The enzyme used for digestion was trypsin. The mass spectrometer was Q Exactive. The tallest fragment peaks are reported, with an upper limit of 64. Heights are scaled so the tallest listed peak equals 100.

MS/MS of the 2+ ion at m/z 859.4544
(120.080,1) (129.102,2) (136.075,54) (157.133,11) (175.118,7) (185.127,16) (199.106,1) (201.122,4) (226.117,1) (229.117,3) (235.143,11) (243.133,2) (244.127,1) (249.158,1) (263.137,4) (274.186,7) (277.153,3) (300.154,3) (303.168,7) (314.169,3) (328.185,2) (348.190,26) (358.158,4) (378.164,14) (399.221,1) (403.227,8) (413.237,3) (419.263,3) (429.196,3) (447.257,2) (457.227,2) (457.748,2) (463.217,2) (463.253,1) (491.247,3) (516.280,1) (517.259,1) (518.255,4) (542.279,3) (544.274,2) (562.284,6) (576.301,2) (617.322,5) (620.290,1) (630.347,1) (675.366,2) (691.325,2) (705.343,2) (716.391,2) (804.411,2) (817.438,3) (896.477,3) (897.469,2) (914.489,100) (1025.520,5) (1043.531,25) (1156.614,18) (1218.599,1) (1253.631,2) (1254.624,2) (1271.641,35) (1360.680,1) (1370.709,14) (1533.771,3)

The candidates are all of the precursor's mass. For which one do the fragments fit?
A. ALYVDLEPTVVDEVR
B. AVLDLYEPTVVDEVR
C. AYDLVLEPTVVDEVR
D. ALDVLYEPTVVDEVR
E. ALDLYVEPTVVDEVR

A fits best. b and y ions that find a matching peak: 20 for A, 13 for B, 15 for C, 16 for D and 17 for E.

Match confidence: very high
Peak labels:
Y immonium 136.075
a2 157.133
y1 175.118
b2 185.127
PT internal 199.106
TV internal 201.122
DL internal 229.117
YV-CO internal 235.143
LE internal 243.133
LY-CO internal 249.158
YV internal 263.137
y2 274.186
LY internal 277.153
VVD internal 314.169
VDL internal 328.185
b3 348.190
DLE internal 358.158
YVD internal 378.164
y3 403.227
a4 419.263
b4 447.257
VDLE internal 457.227
y8++ 457.748
LYVD internal 491.247
y4 518.255
b5-H2O 544.274
b5 562.284
y5 617.322
b6 675.366
y6 716.391
b7 804.411
y7 817.438
y8-H2O 896.477
y8-NH3 897.469
y8 914.489
y9-H2O 1025.520
y9 1043.531
y10 1156.614
y11-H2O 1253.631
y11-NH3 1254.624
y11 1271.641
y12 1370.709
y13 1533.771